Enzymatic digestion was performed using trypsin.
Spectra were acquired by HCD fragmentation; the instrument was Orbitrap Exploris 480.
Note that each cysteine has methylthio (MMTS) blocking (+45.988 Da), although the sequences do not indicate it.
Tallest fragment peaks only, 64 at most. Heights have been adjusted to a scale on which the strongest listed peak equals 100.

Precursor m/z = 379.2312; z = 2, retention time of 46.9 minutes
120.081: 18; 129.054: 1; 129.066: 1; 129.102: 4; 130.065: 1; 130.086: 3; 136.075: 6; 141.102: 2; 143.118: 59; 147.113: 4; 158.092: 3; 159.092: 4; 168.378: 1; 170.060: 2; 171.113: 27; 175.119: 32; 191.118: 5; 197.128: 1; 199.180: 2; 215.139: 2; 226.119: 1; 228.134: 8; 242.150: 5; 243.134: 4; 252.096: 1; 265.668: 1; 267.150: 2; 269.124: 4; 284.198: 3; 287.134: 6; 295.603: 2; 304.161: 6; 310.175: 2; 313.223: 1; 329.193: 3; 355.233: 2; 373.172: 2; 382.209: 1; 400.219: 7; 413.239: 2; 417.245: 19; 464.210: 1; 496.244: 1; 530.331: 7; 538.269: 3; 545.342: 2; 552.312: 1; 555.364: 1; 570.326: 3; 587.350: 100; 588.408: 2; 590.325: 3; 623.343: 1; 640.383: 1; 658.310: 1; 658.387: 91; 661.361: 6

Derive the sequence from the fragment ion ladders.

Precursor m/z 379.2312, charge 2+, neutral mass 756.448 Da.

y ladder as read from the C-terminus, with water plus a proton (19.018) as the base:
y1 175.119: +156.101 = R
y2 304.161: +129.042 = E
y3 417.245: +113.084 = L/I
y4 530.331: +113.086 = L/I
y5 587.350: +57.019 = G
y6 658.387: +71.037 = A
MH+ - last y ion: 99.07 = V

We read the b series from the N-terminus, starting from a proton (1.007):
b2 171.113: +170.106 = a gap consistent with A + V, or G + L/I
b3 228.134: +57.021 = G

With a calculated mass of 756.449 Da, VAGLLER is the matched peptide. Telling L from I takes more than these masses.

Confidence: very high, 99%
Ion assignments: 129.07 -> int. AG, 143.12 -> a2, 158.09 -> y1-NH3, 171.11 -> b2, 175.12 -> y1, 215.14 -> int. LE-CO, 228.13 -> b3, 242.15 -> int. AGL, 243.13 -> int. LE, 265.67 -> y4²⁺, 284.20 -> int. GLL, 287.13 -> y2-NH3, 304.16 -> y2, 355.23 -> int. AGLL, 400.22 -> y3-NH3, 413.24 -> int. GLLE, 417.25 -> y3, 530.33 -> y4, 570.33 -> y5-NH3, 587.35 -> y5, 640.38 -> y6-H2O, 658.39 -> y6